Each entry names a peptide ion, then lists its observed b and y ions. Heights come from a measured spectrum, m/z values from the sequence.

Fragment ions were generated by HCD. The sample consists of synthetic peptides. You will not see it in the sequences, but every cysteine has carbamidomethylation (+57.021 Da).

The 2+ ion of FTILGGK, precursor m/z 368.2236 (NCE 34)
<peaks>
  m/z 588.372 intensiteit 18 "y6"
  m/z 487.324 intensiteit 26 "y5"
  m/z 374.240 intensiteit 76 "y4"
  m/z 261.156 intensiteit 100 "y3"
  m/z 249.123 intensiteit 7 "b2"
  m/z 204.134 intensiteit 28 "y2"
  m/z 147.113 intensiteit 24 "y1"
</peaks>

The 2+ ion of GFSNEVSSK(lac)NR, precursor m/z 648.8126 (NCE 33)
<peaks>
  m/z 1092.528 intensiteit 24 "y9"
  m/z 1005.496 intensiteit 18 "y8"
  m/z 891.453 intensiteit 27 "y7"
  m/z 762.410 intensiteit 61 "y6"
  m/z 663.342 intensiteit 100 "y5"
  m/z 634.283 intensiteit 1 "b6"
  m/z 576.310 intensiteit 23 "y4"
  m/z 535.215 intensiteit 6 "b5"
  m/z 489.278 intensiteit 8 "y3"
  m/z 406.172 intensiteit 1 "b4"
  m/z 332.175 intensiteit 1 "y5²⁺"
  m/z 292.129 intensiteit 4 "b3"
  m/z 289.162 intensiteit 7 "y2"
  m/z 205.097 intensiteit 14 "b2"
  m/z 175.119 intensiteit 10 "y1"
</peaks>

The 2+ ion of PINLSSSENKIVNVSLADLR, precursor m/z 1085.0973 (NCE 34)
<peaks>
  m/z 1557.859 intensiteit 100 "y14"
  m/z 1470.828 intensiteit 30 "y13"
  m/z 674.383 intensiteit 22 "y6"
  m/z 474.267 intensiteit 39 "y4"
  m/z 403.230 intensiteit 12 "y3"
  m/z 288.203 intensiteit 21 "y2"
  m/z 211.144 intensiteit 8 "b2"
  m/z 175.119 intensiteit 88 "y1"
</peaks>

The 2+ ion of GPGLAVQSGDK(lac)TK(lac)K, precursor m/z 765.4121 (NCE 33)
<peaks>
  m/z 1375.743 intensiteit 18 "y12"
  m/z 1205.637 intensiteit 100 "y10"
  m/z 1134.600 intensiteit 91 "y9"
  m/z 1035.532 intensiteit 59 "y8"
  m/z 907.473 intensiteit 80 "y7"
  m/z 820.441 intensiteit 29 "y6"
  m/z 763.420 intensiteit 6 "y5"
  m/z 688.375 intensiteit 6 "y12²⁺"
  m/z 648.393 intensiteit 30 "y4"
  m/z 495.293 intensiteit 19 "b6"
  m/z 448.277 intensiteit 20 "y3"
  m/z 396.224 intensiteit 34 "b5"
  m/z 347.229 intensiteit 29 "y2"
  m/z 325.187 intensiteit 26 "b4"
  m/z 212.103 intensiteit 73 "b3"
  m/z 155.081 intensiteit 27 "b2"
  m/z 147.113 intensiteit 25 "y1"
</peaks>

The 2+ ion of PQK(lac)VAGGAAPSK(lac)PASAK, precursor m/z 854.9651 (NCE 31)
<peaks>
  m/z 1483.812 intensiteit 11 "y15"
  m/z 1283.695 intensiteit 27 "y14"
  m/z 1236.658 intensiteit 3 "b12"
  m/z 1184.627 intensiteit 46 "y13"
  m/z 1113.590 intensiteit 44 "y12"
  m/z 1056.568 intensiteit 9 "y11"
  m/z 999.547 intensiteit 9 "y10"
  m/z 949.510 intensiteit 2 "b10"
  m/z 928.510 intensiteit 26 "y9"
  m/z 857.473 intensiteit 33 "y8"
  m/z 852.457 intensiteit 10 "b9"
  m/z 781.420 intensiteit 8 "b8"
  m/z 746.394 intensiteit 1 "b15²⁺"
  m/z 742.409 intensiteit 6 "y15²⁺"
  m/z 710.383 intensiteit 4 "b7"
  m/z 673.388 intensiteit 6 "y6"
  m/z 596.340 intensiteit 5 "b5"
  m/z 557.299 intensiteit 1 "y12²⁺"
  m/z 525.303 intensiteit 41 "b4"
  m/z 473.272 intensiteit 59 "y5"
  m/z 426.235 intensiteit 100 "b3"
  m/z 305.182 intensiteit 16 "y3"
  m/z 226.119 intensiteit 54 "b2"
  m/z 218.150 intensiteit 1 "y2"
  m/z 147.113 intensiteit 1 "y1"
</peaks>

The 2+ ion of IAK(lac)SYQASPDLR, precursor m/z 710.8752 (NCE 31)
<peaks>
  m/z 1307.659 intensiteit 5 "y11"
  m/z 1236.622 intensiteit 18 "y10"
  m/z 1133.547 intensiteit 1 "b10"
  m/z 1036.506 intensiteit 100 "y9"
  m/z 949.474 intensiteit 47 "y8"
  m/z 921.468 intensiteit 1 "b8"
  m/z 834.436 intensiteit 1 "b7"
  m/z 786.410 intensiteit 50 "y7"
  m/z 763.398 intensiteit 3 "b6"
  m/z 658.352 intensiteit 52 "y6"
  m/z 635.340 intensiteit 2 "b5"
  m/z 618.815 intensiteit 8 "y10²⁺"
  m/z 587.315 intensiteit 43 "y5"
  m/z 500.283 intensiteit 29 "y4"
  m/z 472.277 intensiteit 13 "b4"
  m/z 403.230 intensiteit 3 "y3"
  m/z 385.245 intensiteit 57 "b3"
  m/z 382.203 intensiteit 1 "b6²⁺"
  m/z 288.203 intensiteit 87 "y2"
  m/z 185.128 intensiteit 21 "b2"
  m/z 175.119 intensiteit 19 "y1"
</peaks>

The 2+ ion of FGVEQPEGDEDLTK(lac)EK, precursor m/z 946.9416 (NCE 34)
<peaks>
  m/z 1460.675 intensiteit 4 "y12"
  m/z 1332.617 intensiteit 100 "y11"
  m/z 1235.564 intensiteit 12 "y10"
  m/z 1106.521 intensiteit 28 "y9"
  m/z 1049.500 intensiteit 4 "y8"
  m/z 934.473 intensiteit 12 "y7"
  m/z 805.430 intensiteit 9 "y6"
  m/z 690.403 intensiteit 21 "y5"
  m/z 666.812 intensiteit 10 "y11²⁺"
  m/z 577.319 intensiteit 22 "y4"
  m/z 561.267 intensiteit 5 "b5"
  m/z 476.271 intensiteit 21 "y3"
  m/z 433.208 intensiteit 19 "b4"
  m/z 304.166 intensiteit 27 "b3"
  m/z 276.155 intensiteit 5 "y2"
  m/z 205.097 intensiteit 31 "b2"
  m/z 147.113 intensiteit 10 "y1"
</peaks>

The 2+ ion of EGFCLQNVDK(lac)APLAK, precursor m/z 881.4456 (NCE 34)
<peaks>
  m/z 1268.721 intensiteit 9 "y11"
  m/z 1155.637 intensiteit 18 "y10"
  m/z 1027.578 intensiteit 25 "y9"
  m/z 913.535 intensiteit 10 "y8"
  m/z 814.467 intensiteit 25 "y7"
  m/z 699.440 intensiteit 9 "y6"
  m/z 499.324 intensiteit 21 "y5"
  m/z 428.287 intensiteit 100 "y4"
  m/z 334.140 intensiteit 10 "b3"
  m/z 331.234 intensiteit 7 "y3"
  m/z 218.150 intensiteit 27 "y2"
  m/z 187.071 intensiteit 9 "b2"
  m/z 147.113 intensiteit 24 "y1"
</peaks>